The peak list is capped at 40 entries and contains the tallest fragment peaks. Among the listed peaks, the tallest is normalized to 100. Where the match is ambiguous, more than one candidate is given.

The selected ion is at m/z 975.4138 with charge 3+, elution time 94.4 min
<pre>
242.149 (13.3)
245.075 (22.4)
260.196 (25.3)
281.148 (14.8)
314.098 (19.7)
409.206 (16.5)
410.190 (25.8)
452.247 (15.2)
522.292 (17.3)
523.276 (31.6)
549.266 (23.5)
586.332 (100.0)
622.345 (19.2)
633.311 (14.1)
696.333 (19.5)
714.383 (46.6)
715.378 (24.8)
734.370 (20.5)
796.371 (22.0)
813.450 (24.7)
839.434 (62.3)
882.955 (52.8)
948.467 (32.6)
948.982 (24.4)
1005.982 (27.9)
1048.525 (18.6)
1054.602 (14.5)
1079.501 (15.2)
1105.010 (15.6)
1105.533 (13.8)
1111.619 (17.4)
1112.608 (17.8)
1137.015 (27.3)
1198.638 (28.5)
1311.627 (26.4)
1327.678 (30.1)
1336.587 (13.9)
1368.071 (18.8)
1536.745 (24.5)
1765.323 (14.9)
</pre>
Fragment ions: 260.196 (y2 +LK); 549.266 (y5 +GCE); 696.333 (y6 +F); 1311.627 (y11); 734.370 (y12++ +R); 839.434 (y14++ +PL); 882.955 (y15++ +S); 948.467 (y16++ +M); 1005.982 (y17++ +D); 1079.501 (y18++ +M[+15.9949]); 1137.015 (y19++ +D); 1105.010 (y19-CH4SO++)
Candidates:
* [+42.0106]-MEDSM[+15.9949]DM[+15.9949]DMSPLRPQNYLFGCELK | 0.50
* [+42.0106]-M[+15.9949]EDSMDM[+15.9949]DMSPLRPQNYLFGCELK | 0.40
Organism: Homo sapiens

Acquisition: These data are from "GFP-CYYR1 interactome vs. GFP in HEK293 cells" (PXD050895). Sample from Homo sapiens. Sample conditions: strain: HEK293; material: cell lysate; extract: GFP-Trap affinity pull-down. Proteins were cut into peptides with trypsin. Spectra from Q Exactive HF-X, fragmentation method HCD.